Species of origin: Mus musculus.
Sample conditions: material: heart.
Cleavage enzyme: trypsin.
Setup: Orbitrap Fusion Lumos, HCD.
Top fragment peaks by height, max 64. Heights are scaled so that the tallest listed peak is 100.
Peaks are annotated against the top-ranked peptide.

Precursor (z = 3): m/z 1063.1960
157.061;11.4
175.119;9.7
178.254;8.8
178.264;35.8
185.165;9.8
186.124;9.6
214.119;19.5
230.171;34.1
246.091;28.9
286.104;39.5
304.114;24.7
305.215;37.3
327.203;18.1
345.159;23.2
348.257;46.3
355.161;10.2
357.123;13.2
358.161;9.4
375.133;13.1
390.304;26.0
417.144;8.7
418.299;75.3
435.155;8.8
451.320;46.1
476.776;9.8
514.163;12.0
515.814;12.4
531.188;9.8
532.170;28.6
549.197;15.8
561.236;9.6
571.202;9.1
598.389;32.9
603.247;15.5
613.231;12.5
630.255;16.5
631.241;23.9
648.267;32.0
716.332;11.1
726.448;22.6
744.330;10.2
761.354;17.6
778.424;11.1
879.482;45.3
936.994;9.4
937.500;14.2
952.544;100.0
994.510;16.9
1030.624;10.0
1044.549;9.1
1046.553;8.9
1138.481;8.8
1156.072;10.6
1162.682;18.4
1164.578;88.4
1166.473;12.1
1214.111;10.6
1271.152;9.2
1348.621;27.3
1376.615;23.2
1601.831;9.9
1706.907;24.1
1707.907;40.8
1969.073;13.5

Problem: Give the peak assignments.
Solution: 451.320: y1; 598.389: y2; 726.448: y3; 952.544: y5; 476.776: y5^2; 1162.682: y7; 879.482: y11^2; 936.994: y12^2; 994.510: y13^2; 1164.578: y16^2; 1214.111: y17^2; 304.114: b3; 435.155: b4; 549.197: b5; 648.267: b6; 761.354: b7; 1156.072: y16-17^2; 157.061: b2-18; 286.104: b3-18; 417.144: b4-18; 531.188: b5-18; 532.170: b5-17; 630.255: b6-18; 631.241: b6-17; 744.330: b7-17; 186.124: NV-28 internal; 214.119: NV internal; 246.091: MN internal; 327.203: NVL internal; 345.159: MNV internal; 355.161: PEQ internal; 357.123: EMN-18 internal; 375.133: EMN internal; 571.202: PQDDD internal; 305.215: cleaved tag; 937.500: y12^2 M+1

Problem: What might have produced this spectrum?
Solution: SSEMNVLVPQDDDYREFPIPEQFK(+304.21), probability 99%